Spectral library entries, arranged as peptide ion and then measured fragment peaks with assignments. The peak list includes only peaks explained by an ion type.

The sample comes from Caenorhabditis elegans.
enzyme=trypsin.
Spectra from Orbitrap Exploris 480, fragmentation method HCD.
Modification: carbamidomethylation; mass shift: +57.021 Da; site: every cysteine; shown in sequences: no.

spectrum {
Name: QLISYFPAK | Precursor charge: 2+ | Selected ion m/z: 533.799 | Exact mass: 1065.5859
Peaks
• 120.0800: 479 (F immonium)
• 129.1021: 253 (y1-H2O)
• 130.0857: 137 (y1-NH3)
• 136.0746: 97 (Y immonium)
• 147.1116: 335 (y1)
• 201.1222: 103 (y2-NH3)
• 214.1536: 486 (a2)
• 218.1489: 96 (y2)
• 224.1388: 225 (b2-H2O)
• 225.1217: 112 (b2-NH3)
• 242.1483: 199 (b2)
• 315.2012: 999 (y3)
• 338.2012: 64 (b3-NH3)
• 425.2355: 78 (b4-NH3)
• 462.2696: 273 (y4)
• 524.7921: 393 (precursor-H2O²⁺)
• 587.3170: 117 (b5-H2O)
• 625.3319: 179 (y5)
• 712.3627: 731 (y6)
• 734.3771: 186 (b6-H2O)
• 825.4448: 512 (y7)
• 938.5355: 62 (y8)
}
Reliability: 0.99

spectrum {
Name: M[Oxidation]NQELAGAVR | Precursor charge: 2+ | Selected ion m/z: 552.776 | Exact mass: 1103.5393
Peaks
• 158.0914: 144 (y1-NH3)
• 175.1188: 399 (y1)
• 245.0591: 265 (b2-NH3)
• 262.0846: 385 (b2)
• 373.1172: 173 (b3-NH3)
• 390.1421: 219 (b3)
• 402.2436: 602 (y4)
• 473.2827: 887 (y5)
• 519.1823: 174 (b4)
• 520.7745: 146 (precursor-CH4SO²⁺)
• 544.2601: 319 (precursor-NH3²⁺)
• 586.3639: 999 (y6)
• 697.3962: 163 (y7-H2O)
• 715.4086: 997 (y7)
• 826.4347: 179 (y8-NH3)
• 843.4603: 630 (y8)
• 940.4684: 148 (y9-NH3)
• 957.5134: 214 (y9)
}
Reliability: 0.99

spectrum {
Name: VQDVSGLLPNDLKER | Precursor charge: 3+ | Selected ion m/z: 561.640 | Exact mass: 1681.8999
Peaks
• 145.0600: 25 (int. SG)
• 158.0914: 29 (y1-NH3)
• 171.1121: 29 (int. GL)
• 175.1179: 153 (y1)
• 187.1069: 113 (int. VS)
• 200.1391: 35 (a2)
• 211.1065: 109 (b2-NH3)
• 215.1019: 54 (int. DV)
• 216.0952: 22 (int. QD-CO)
• 228.1333: 194 (b2)
• 244.0921: 87 (int. QD)
• 244.1267: 25 (int. VSG)
• 258.1429: 169 (int. KE)
• 304.1589: 26 (y2)
• 326.1327: 27 (b3-NH3)
• 343.1591: 188 (b3)
• 357.2089: 27 (int. DLK)
• 359.1551: 53 (int. DVSG)
• 427.7198: 30 (y7-NH3²⁺)
• 432.2545: 51 (y3)
• 436.2326: 412 (y7²⁺)
• 486.2525: 22 (int. DLKE)
• 492.7740: 139 (y8²⁺)
• 545.3369: 76 (y4)
• 577.8264: 59 (y10²⁺)
• 621.3443: 124 (y11²⁺)
• 660.3657: 42 (y5)
• 670.8853: 25 (y12²⁺)
• 671.3817: 31 (y12²⁺+i)
• 699.3694: 36 (b7)
• 728.3908: 80 (y13²⁺)
• 774.4066: 74 (y6)
• 783.9098: 60 (y14-NH3²⁺)
• 792.4208: 29 (y14²⁺)
• 871.4590: 999 (y7)
• 984.5423: 193 (y8)
• 1154.6580: 46 (y10)
• 1241.6882: 71 (y11)
}
Reliability: 0.99